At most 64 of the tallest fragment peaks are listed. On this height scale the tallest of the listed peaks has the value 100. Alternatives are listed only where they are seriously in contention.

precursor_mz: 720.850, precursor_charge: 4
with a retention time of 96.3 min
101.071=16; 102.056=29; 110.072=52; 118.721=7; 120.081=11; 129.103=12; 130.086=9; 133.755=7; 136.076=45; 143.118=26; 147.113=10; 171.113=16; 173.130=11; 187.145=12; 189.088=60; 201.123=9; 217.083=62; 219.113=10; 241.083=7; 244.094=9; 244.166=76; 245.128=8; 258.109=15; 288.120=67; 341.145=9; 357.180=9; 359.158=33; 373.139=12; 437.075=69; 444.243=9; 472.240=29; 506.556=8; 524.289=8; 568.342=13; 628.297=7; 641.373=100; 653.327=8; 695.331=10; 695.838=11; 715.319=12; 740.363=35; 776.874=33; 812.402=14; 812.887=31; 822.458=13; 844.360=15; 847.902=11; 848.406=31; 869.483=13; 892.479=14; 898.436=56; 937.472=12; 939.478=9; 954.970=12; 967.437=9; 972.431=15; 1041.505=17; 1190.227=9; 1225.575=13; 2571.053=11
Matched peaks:
147.113 → y1 +K
244.166 → y2 +P
822.458 → y7
937.472 → y8 +N[+0.9840]
695.331 → y12++
776.874 → y13++ +Y
812.402 → y14++ +A
847.902 → y15++ +A
898.436 → y16++ +T
954.970 → y17++ +I
217.083 → b2 +SE
288.120 → b3 +A
359.158 → b4 +A
472.240 → b5 +L
715.319 → b7 +DQ
844.360 → b8 +E
972.431 → b9 +Q
129.103 → y1-H2O
130.086 → y1-NH3
341.145 → b4-H2O
189.088 → a2
444.243 → a5
244.094 → internal DQ
258.109 → internal QE
357.180 → internal LDQ
373.139 → internal DQE
101.071 → imm. Q
102.056 → imm. E
110.072 → imm. H
136.076 → imm. Y
695.838 → y12++ iso1
Peptide candidates:
1. SEAALDQEQITAAYSVEHN[+0.9840]QLEAHPK (strong)
2. SEAALDQEQITAAYSVEHNQ[+0.9840]LEAHPK (very weak)
Explained intensity: 59% | Bonds covered: 16 of 25 | Protein match: Protein PRRC2C (PRRC2C, Q9Y520) | Location: 834-859 | Taxon: Homo sapiens

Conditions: The sample comes from Homo sapiens. Digestion of the proteins employed trypsin. Spectra were acquired by HCD fragmentation.